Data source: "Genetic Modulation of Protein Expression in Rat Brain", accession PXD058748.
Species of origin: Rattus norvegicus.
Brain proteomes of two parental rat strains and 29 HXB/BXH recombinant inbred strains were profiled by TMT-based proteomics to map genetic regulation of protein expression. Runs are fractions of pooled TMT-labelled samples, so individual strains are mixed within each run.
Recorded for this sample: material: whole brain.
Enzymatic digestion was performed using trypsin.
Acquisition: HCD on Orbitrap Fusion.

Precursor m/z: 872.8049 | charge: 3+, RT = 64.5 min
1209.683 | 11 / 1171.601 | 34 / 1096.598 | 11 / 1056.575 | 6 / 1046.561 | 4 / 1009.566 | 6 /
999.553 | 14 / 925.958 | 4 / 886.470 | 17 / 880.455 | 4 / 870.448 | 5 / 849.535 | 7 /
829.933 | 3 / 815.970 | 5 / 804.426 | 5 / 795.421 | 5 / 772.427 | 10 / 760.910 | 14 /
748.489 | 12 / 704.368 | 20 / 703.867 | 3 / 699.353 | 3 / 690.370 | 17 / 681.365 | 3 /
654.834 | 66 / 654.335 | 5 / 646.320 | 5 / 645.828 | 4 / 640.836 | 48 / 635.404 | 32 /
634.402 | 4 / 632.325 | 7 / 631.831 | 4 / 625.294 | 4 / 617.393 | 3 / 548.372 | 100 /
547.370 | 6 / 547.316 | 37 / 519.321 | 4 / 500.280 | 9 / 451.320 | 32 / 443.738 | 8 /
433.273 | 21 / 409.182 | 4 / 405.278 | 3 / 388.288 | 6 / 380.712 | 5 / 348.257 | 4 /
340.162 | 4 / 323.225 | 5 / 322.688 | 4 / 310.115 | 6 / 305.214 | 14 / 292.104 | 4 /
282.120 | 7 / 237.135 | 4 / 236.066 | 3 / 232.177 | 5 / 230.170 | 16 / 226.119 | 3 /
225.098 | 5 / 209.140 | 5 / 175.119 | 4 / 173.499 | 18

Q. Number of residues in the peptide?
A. It contains 18 residues.

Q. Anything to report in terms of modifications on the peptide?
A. Yes, specifically a TMTpro tag on the N-terminus, carbamidomethylation on C13 and a TMTpro tag on K18.

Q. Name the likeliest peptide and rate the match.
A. (+304.21)-QNPQNIGDHVLSC(+57.02)TLSPK(+304.21) (confidence 0.99)

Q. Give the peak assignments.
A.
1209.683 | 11 y8 / 1171.601 | 34 b8 / 1096.598 | 11 y7 / 1056.575 | 6 b7 / 1046.561 | 4 n/a / 1009.566 | 6 y6 /
999.553 | 14 b6 / 925.958 | 4 b14-18^2 / 886.470 | 17 b5 / 880.455 | 4 n/a / 870.448 | 5 n/a / 849.535 | 7 y5 /
829.933 | 3 n/a / 815.970 | 5 n/a / 804.426 | 5 b12^2 / 795.421 | 5 b12-18^2 / 772.427 | 10 b4 / 760.910 | 14 b11^2 /
748.489 | 12 y4 / 704.368 | 20 b10^2 / 703.867 | 3 n/a / 699.353 | 3 n/a / 690.370 | 17 n/a / 681.365 | 3 n/a /
654.834 | 66 b9^2 / 654.335 | 5 n/a / 646.320 | 5 b9-17^2 / 645.828 | 4 b9-18^2 / 640.836 | 48 n/a / 635.404 | 32 y3 /
634.402 | 4 n/a / 632.325 | 7 n/a / 631.831 | 4 n/a / 625.294 | 4 int(PQNIGD) / 617.393 | 3 y3-18 / 548.372 | 100 y2 /
547.370 | 6 n/a / 547.316 | 37 b2 / 519.321 | 4 a2 / 500.280 | 9 n/a / 451.320 | 32 y1 / 443.738 | 8 n/a /
433.273 | 21 b1 / 409.182 | 4 int(GDHV) / 405.278 | 3 a1 / 388.288 | 6 n/a / 380.712 | 5 n/a / 348.257 | 4 n/a /
340.162 | 4 int(NPQ) / 323.225 | 5 n/a / 322.688 | 4 n/a / 310.115 | 6 int(GDH) / 305.214 | 14 intact tag / 292.104 | 4 n/a /
282.120 | 7 n/a / 237.135 | 4 int(HV) / 236.066 | 3 n/a / 232.177 | 5 n/a / 230.170 | 16 n/a / 226.119 | 3 int(PQ) /
225.098 | 5 n/a / 209.140 | 5 int(HV-28) / 175.119 | 4 n/a / 173.499 | 18 n/a

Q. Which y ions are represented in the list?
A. y1, y2, y3, y4, y5, y6, y7 and y8.

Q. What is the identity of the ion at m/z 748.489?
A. You are looking at y4 at m/z 748.489, which corresponds to the last 4 residues (LSPK), charge 1+.

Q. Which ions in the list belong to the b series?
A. b1, b2, b4, b5, b6, b7, b8, b9, b10, b11 and b12.

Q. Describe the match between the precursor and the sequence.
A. The m/z calculates to 872.8068, so the error is -2.2 ppm.